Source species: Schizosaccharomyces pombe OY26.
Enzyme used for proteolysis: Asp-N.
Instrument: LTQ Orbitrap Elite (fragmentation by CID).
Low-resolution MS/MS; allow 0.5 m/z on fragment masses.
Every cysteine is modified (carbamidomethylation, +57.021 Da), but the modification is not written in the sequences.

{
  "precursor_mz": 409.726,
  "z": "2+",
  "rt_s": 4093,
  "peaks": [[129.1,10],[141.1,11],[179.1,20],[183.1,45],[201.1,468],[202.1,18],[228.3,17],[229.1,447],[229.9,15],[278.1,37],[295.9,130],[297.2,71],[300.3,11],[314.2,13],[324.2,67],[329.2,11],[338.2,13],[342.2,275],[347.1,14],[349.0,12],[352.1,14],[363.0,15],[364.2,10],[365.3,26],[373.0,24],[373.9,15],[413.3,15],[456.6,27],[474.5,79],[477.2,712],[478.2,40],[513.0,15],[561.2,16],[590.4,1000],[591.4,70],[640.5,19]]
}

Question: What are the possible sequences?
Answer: DLLAKVC
Estimated confidence: 0.99

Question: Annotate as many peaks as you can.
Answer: a2 at 201.1, b2 at 229.1, y2 at 278.1, y5^2+ at 295.9, b3-18 at 324.2, b3 at 342.2, y4 at 477.2, y4 isotope at 478.2, y5 at 590.4, y5 isotope at 591.4